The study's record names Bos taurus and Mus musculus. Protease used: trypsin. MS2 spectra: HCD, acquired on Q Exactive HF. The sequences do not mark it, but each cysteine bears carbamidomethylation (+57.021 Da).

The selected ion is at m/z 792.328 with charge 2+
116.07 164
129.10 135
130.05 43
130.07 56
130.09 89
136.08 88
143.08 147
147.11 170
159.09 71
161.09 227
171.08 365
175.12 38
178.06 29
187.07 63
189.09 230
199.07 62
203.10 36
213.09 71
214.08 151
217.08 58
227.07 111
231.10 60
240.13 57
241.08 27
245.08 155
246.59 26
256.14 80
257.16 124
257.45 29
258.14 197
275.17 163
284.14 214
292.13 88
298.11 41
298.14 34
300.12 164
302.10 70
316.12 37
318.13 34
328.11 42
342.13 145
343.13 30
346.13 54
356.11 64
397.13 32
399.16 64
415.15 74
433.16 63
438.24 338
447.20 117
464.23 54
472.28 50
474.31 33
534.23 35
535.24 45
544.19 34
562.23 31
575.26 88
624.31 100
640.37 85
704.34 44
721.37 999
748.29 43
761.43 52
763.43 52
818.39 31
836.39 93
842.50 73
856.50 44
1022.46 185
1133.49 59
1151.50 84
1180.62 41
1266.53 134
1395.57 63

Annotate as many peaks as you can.
147.11 = y1+ | 275.17 = y2+ | 438.24 = y3+ | 624.31 = y4+ | 721.37 = y5+ | 836.39 = y6+ | 1022.46 = y8+ | 1151.50 = y9+ | 1266.53 = y10+ | 1395.57 = y11+ | 189.09 = b2+ | 318.13 = b3+ | 433.16 = b4+ | 129.10 = y1-H2O+ | 130.09 = y1-NH3+ | 257.16 = y2-H2O+ | 258.14 = y2-NH3+ | 704.34 = y5-NH3+ | 818.39 = y6-H2O+ | 1133.49 = y9-H2O+ | 171.08 = b2-H2O+ | 300.12 = b3-H2O+ | 415.15 = b4-H2O+ | 544.19 = b5-H2O+ | 161.09 = a2+ | 187.07 = internal-EG | 203.10 = internal-TE-CO | 213.09 = internal-DP | 217.08 = internal-ED-CO | 227.07 = internal-ED-H2O | 231.10 = internal-TE | 245.08 = internal-ED | 256.14 = internal-PW-CO | 284.14 = internal-PW | 292.13 = internal-YQ | 298.11 = internal-EGE-H2O | 302.10 = internal-DEG | 316.12 = internal-EGE | 328.11 = internal-TED-H2O | 342.13 = internal-EDP | 346.13 = internal-TED | 399.16 = internal-DPW | 447.20 = internal-PWY | 562.23 = internal-DPWY | 575.26 = internal-PWYQ | 136.08 = Y immonium | 159.09 = W immonium

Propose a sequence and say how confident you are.
STEDEGEDPWYQK
Chance of being right: 99%

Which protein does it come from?
Retinoschisin (Rs1, Q9Z1L4, Mus musculus), residues 24 to 36.